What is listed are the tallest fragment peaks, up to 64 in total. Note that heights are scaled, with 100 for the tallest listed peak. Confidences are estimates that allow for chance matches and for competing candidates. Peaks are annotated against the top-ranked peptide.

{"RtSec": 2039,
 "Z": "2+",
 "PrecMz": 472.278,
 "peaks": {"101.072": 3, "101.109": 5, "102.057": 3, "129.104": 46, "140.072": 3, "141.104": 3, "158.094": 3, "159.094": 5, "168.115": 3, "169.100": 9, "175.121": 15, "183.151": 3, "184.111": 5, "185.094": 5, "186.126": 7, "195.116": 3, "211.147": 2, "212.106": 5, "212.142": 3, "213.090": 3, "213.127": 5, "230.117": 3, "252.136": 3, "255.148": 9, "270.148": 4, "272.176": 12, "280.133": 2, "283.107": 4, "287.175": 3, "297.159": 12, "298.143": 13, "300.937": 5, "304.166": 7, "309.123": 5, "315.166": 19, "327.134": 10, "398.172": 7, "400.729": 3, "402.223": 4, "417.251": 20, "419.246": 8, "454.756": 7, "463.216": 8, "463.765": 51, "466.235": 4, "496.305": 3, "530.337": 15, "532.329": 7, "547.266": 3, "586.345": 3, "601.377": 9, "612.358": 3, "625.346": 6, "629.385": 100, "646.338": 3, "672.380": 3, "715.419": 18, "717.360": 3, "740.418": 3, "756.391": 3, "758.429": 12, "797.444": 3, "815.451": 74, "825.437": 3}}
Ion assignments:
y5	629.385
y7	815.451
precursor-17^2	463.765
y1	175.121
b3-17	298.143
b3-18	297.159
y6	758.429
y2	272.176
y2-17	255.148
b2-17	169.100
y3	419.246
y4	532.329
b2	186.126
a1	101.109
y3-17	402.223
y1-17	158.094
b2-18	168.115
a3	287.175
y7-18	797.444
PI-28 internal	183.151
y5-17	612.358
y6-18	740.418
immonium E	102.057
b6	672.380
PI internal	211.147
Leading candidate: KGEPIFPR (0.99)
Modified residues: none
Theoretical neutral mass: 942.5287 Da
Explained intensity: 58%
Measured neutral mass: 942.541 Da
Likely interfering peptide: QTNALLER/2 at m/z 472.77, with b2 230.117, y2 304.166, y3 417.251, y4 530.337, y5 601.377, y6 715.419

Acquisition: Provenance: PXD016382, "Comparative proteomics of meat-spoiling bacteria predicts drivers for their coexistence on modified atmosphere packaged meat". Sample conditions: material: bacterial cells; medium: meat simulation medium; time: exponential growth phase. Cleaved with trypsin. MS2 spectra: HCD, acquired on Q Exactive HF-X.